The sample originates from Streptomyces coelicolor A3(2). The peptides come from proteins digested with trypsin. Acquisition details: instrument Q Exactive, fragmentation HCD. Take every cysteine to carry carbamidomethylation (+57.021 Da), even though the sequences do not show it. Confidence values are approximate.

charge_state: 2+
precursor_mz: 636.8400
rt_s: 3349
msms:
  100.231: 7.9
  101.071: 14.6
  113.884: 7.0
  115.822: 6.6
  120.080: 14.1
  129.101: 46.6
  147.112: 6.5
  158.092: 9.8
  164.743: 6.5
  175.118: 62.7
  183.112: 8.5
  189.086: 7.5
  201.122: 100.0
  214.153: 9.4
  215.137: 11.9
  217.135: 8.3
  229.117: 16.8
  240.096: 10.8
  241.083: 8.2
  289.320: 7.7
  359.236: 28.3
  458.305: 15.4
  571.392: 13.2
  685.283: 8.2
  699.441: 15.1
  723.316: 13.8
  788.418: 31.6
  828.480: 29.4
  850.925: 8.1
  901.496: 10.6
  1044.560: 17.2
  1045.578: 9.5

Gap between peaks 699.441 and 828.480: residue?
The observed gap, 129.039, agrees with the residue mass of glutamate (E), 129.043.

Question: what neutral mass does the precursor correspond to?
From (m/z − 1.00728) × 2 we get 1271.665 Da.

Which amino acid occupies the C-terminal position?
Arginine, symbol R.

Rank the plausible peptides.
DLSEEQLVAIR
Conf.: confident
Could also be: nothing close

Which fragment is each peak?
y1 175.118
y3 359.236
y4 458.305
y5 571.392
y6 699.441
y7 828.480
y9 1044.560
b2 229.117
y1-17 158.092
a2 201.122
Q immonium 101.071